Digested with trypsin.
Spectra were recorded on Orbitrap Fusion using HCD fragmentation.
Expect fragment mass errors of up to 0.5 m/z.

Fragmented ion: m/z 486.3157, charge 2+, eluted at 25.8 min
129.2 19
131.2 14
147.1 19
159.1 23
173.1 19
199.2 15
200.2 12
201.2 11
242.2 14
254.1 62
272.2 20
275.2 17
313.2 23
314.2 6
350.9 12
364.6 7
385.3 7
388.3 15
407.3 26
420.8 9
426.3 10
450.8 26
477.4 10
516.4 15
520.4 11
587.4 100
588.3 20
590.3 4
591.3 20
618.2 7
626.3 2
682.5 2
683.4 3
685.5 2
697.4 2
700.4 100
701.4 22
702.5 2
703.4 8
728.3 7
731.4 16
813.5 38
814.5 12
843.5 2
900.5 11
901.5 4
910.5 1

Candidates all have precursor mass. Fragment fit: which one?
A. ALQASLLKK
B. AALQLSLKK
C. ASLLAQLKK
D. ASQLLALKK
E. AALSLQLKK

ASLLAQLKK, listed as C.

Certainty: firm, 99%
Assignments:
| m/z | ion |
|---|---|
| 129.2 | y1-H2O |
| 131.2 | a2 |
| 147.1 | y1 |
| 159.1 | b2 |
| 254.1 | b3-H2O |
| 272.2 | b3 |
| 275.2 | y2 |
| 350.9 | y6^2+ |
| 385.3 | b4 |
| 388.3 | y3 |
| 407.3 | y7^2+ |
| 450.8 | y8^2+ |
| 477.4 | p-H2O^2+ |
| 516.4 | y4 |
| 587.4 | y5 |
| 588.3 | y5 isotope |
| 682.5 | y6-H2O |
| 683.4 | y6-NH3 |
| 697.4 | b7 |
| 700.4 | y6 |
| 701.4 | y6 isotope |
| 813.5 | y7 |
| 814.5 | y7 isotope |
| 900.5 | y8 |
| 901.5 | y8 isotope |